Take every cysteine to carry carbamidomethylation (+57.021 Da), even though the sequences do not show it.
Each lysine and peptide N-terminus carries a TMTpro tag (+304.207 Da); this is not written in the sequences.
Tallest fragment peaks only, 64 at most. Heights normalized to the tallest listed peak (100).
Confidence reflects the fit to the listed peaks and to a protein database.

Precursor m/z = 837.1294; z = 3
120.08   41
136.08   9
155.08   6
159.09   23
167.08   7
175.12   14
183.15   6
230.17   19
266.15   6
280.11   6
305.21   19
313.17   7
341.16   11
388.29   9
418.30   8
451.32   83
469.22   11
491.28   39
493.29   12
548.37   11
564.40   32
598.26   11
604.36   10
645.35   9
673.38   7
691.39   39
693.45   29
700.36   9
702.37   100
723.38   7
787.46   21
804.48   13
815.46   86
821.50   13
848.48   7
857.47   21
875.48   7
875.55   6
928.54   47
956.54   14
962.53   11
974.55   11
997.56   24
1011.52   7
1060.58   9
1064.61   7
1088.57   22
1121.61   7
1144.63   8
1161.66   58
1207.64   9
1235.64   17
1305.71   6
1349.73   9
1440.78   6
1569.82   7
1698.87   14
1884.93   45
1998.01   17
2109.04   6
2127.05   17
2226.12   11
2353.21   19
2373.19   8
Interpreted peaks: imm. F = 120.08, PG internal = 155.08, imm. W = 159.09, intact tag = 305.21, PGW internal = 341.16, y1 = 451.32, PGWQ internal = 469.22, b2 = 491.28, y2 = 564.40, PGWQE internal = 598.26, b4 = 645.35, y3 = 693.45, b5 = 702.37, a6 = 787.46, y4-NH3 = 804.48, b6 = 815.46, y4 = 821.50, b7 = 928.54, a8 = 1060.58, y6 = 1064.61, b8 = 1088.57, y7-NH3 = 1144.63, y7 = 1161.66, a9 = 1207.64, b9 = 1235.64
Plausible peptides: {"GEPGGILCFLPGWQEIK": "very high"}
Modifications: only the fixed ones | Chemical formula: C104[13C]14H183N23[15N]4O30S | Calculated mass: 2508.3696 Da | Error: -1.3 ppm | Intensity explained: 61% | Cleavages seen: 13 of 16 | Organism: Mus musculus | Precursor neutral mass: 2508.366 Da

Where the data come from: The sample under study is from Mus musculus. Digestion: trypsin. These spectra were measured on Orbitrap Fusion Lumos.